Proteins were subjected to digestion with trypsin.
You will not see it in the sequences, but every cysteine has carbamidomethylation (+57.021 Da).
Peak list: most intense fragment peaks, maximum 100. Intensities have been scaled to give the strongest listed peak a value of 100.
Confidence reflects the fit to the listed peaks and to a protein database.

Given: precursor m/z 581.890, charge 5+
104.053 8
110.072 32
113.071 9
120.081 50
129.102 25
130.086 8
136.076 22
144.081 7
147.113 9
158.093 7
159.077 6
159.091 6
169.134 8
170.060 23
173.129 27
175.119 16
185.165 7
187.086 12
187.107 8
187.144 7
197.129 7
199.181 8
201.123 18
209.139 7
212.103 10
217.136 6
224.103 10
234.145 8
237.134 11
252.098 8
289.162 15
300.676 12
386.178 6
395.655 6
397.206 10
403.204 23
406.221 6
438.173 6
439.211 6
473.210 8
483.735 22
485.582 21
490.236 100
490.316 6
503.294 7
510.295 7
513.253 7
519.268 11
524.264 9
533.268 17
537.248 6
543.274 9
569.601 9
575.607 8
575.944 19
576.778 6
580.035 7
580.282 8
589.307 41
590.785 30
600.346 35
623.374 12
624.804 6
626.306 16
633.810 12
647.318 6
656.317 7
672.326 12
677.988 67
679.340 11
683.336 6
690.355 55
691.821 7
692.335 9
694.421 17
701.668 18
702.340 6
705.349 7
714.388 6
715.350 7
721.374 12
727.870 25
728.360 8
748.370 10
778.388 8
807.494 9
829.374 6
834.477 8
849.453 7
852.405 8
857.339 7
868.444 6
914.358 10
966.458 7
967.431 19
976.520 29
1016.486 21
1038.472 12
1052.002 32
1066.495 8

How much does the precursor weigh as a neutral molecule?
2904.414 Da, which is the difference m/z − 1.00728 multiplied by 5.

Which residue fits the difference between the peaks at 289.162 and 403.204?
That is a gap of 114.042, so it matches asparagine (N) (residue mass 114.043).

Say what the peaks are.
ion	m/z
y5	490.236
b20(3+)	677.988
y7	690.355
y6	589.307
imm(H)	110.072
b21(2+)	1052.002
b12(2+)	590.785
int. TV-CO	173.129
y4	403.204
b10(2+)	483.735
b20(2+)	1016.486
int. TV	201.123
b21(3+)	701.668
b11(2+)	533.268
y1	175.119
b13(2+)	626.306
y3	289.162
b5-H2O	519.268
b2	237.134
b15(2+)	748.370
b7-NH3	692.335
b11-H2O(2+)	524.264
imm(M)	104.053
int. VS	187.107
y5-NH3	473.210
a2	209.139
b10	966.458
y1-NH3	158.093
y13(2+)	656.317
b14(2+)	691.821
int. HGQD	438.173
int. GT	159.077
y19(3+)	647.318
y4-NH3	386.178
b9-H2O(2+)	439.211

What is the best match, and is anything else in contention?
HVDKGTAEGAVDAMLVHGQDAITVSNGGR
How sure: high
Alternative assignments: none

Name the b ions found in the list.
b2, b10, b11, b12, b13, b14, b15, b20 and b21.

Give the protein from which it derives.
ER membrane protein complex subunit 1 (Emc1, Q8C7X2), residues 78 to 106.

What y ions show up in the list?
y1, y3, y4, y5, y6, y7, y13 and y19.

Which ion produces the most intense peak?
What appears at m/z 490.236 is y5, namely the last 5 residues (SNGGR), charge 1+.